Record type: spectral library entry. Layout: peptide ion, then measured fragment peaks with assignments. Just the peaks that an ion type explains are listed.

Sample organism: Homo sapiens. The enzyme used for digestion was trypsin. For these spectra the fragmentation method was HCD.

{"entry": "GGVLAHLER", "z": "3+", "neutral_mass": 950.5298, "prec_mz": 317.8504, "data": [[72.082, 28, "imm(V)"], [86.097, 100, "imm(L/I)"], [87.056, 6, "a2+"], [110.072, 18, "imm(H)"], [115.051, 3, "b2+"], [129.103, 22, "GV-CO internal"], [157.098, 2, "GV internal"], [175.120, 6, "y1+"], [209.104, 2, "AH internal"], [251.151, 2, "HL internal"], [277.657, 15, "y4++"], [304.162, 2, "y2+"], [313.175, 7, "y5++"], [322.191, 1, "LAH internal"], [369.719, 7, "y6++"], [417.247, 5, "y3+"], [554.307, 4, "y4+"], [625.343, 4, "y5+"]]}
Assignment confidence: secure

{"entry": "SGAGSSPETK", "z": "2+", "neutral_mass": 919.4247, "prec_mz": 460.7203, "data": [[70.066, 9, "imm(P)"], [74.061, 3, "imm(T)"], [84.046, 3, "imm(E-H2O)"], [84.082, 24, "imm(K-NH3)"], [101.108, 4, "imm(K)"], [102.056, 5, "imm(E)"], [117.066, 6, "a2+"], [129.103, 65, "y1-H2O+"], [130.087, 22, "y1-NH3+"], [145.061, 20, "b2+"], [147.113, 100, "y1+"], [186.088, 6, "GAG internal"], [216.099, 11, "b3+"], [248.162, 6, "y2+"], [474.258, 7, "y4+"], [561.289, 3, "y5+"], [648.322, 5, "y6+"], [705.344, 11, "y7+"]]}
Assignment confidence: secure

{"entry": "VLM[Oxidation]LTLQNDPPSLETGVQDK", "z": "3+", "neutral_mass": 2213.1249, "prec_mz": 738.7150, "data": [[173.129, 13, "SL-CO internal"], [183.113, 14, "SL-H2O internal"], [185.092, 13, "PS internal"], [185.166, 17, "a2+"], [197.129, 8, "LT-H2O internal"], [200.140, 46, "VQ-CO internal"], [201.124, 20, "SL internal"], [213.160, 12, "b2+"], [215.139, 11, "LT internal"], [228.135, 34, "VQ internal"], [240.136, 11, "TGV-H2O internal"], [242.151, 10, "LQ internal"], [258.146, 12, "TGV internal"], [261.127, 11, "LM[Oxidation] internal"], [262.141, 8, "y2+"], [282.146, 9, "PPS internal"], [358.138, 8, "QND internal"], [360.195, 23, "b3+"], [390.199, 8, "y3+"], [537.281, 18, "y10++"], [546.291, 10, "y5+"], [556.322, 23, "b5-H2O+"], [574.332, 19, "b5+"], [576.800, 10, "y11-H2O++"], [585.805, 100, "y11++"], [647.341, 21, "y6+"], [669.406, 11, "b6-H2O+"], [758.375, 8, "y7-H2O+"], [776.378, 21, "y7+"], [889.456, 14, "y8+"], [976.505, 21, "y9+"], [992.504, 10, "y18-H2O++"], [1044.541, 8, "b9+"], [1073.550, 53, "y10+"], [1170.601, 37, "y11+"]]}
Assignment confidence: secure